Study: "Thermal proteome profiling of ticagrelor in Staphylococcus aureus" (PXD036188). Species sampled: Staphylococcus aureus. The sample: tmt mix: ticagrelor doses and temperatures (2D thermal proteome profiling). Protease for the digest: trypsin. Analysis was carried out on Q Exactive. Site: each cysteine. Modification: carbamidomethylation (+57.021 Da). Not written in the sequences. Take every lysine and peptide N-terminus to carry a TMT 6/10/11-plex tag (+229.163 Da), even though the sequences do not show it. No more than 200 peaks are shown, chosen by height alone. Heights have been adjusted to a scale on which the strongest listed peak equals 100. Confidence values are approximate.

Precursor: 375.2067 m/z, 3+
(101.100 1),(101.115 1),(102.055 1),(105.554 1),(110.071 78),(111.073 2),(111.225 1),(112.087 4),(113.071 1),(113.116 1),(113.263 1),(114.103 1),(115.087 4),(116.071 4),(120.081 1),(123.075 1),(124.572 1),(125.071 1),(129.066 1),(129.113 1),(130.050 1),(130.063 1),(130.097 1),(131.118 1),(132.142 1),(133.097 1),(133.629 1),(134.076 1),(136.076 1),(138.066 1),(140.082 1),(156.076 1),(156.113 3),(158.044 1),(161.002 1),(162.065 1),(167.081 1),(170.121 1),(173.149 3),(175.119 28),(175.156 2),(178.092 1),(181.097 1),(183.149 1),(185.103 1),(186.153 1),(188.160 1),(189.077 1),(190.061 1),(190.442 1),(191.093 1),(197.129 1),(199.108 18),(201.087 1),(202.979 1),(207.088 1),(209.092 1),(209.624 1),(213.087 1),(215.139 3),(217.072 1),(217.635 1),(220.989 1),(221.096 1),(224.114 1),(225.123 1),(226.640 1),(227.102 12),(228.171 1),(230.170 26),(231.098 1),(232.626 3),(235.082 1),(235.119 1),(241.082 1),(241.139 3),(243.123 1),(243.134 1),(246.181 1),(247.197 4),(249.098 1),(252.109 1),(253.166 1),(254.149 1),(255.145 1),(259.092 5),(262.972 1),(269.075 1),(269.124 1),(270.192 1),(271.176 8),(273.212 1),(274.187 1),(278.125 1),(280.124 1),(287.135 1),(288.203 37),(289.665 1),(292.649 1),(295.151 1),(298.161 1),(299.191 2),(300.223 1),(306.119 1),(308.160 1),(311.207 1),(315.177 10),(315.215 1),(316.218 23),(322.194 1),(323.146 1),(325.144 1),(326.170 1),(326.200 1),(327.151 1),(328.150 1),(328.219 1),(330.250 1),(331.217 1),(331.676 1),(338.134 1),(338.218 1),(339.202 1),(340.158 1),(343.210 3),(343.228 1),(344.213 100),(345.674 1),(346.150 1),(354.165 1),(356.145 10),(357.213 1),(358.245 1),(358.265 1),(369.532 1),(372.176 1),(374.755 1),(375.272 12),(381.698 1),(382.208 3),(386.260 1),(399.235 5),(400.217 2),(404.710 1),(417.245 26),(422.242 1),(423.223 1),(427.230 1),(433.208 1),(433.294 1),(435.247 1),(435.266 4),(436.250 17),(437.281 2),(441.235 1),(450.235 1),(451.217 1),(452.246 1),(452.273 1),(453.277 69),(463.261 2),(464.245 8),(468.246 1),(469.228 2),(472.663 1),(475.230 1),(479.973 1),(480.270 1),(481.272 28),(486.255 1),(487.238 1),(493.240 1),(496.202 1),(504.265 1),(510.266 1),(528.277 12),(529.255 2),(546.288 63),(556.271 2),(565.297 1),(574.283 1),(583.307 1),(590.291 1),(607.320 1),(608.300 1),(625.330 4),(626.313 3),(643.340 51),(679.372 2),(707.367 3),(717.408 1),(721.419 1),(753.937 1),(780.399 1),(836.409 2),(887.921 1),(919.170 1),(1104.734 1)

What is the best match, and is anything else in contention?
NHPEELR
Certainty: 99%

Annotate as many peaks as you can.
102.055 is imm(E), 110.071 is imm(H), 111.073 is imm(H) M+1, 112.087 is imm(R-NH3), 129.113 is imm(R), 175.119 is y1, 199.108 is int(PE-CO), 209.092 is int(PE-H2O), 215.139 is int(EL-CO), 225.123 is int(EL-H2O), 227.102 is int(PE), 230.170 is tag ion, 231.098 is int(EE-CO), 232.626 is b2-NH3²⁺, 235.119 is int(HP), 241.082 is int(EE-H2O), 241.139 is b2²⁺, 243.134 is int(EL), 259.092 is int(EE), 270.192 is y2-H2O, 271.176 is y2-NH3, 288.203 is y2, 289.665 is b3²⁺, 316.218 is a1, 338.134 is int(PEE-H2O), 344.213 is b1, 345.674 is b4-NH3²⁺, 354.165 is int(EEL-H2O), 356.145 is int(PEE), 369.532 is precursor-NH3³⁺, 372.176 is int(EEL), 381.698 is y6-H2O²⁺, 399.235 is y3-H2O, 400.217 is y3-NH3, 417.245 is y3, 453.277 is a2, 463.261 is b2-H2O, 464.245 is b2-NH3, 469.228 is int(PEEL), 481.272 is b2, 528.277 is y4-H2O, 529.255 is y4-NH3, 546.288 is y4, 625.330 is y5-H2O, 626.313 is y5-NH3, 643.340 is y5, 679.372 is a4, 707.367 is b4, 780.399 is y6, 836.409 is b5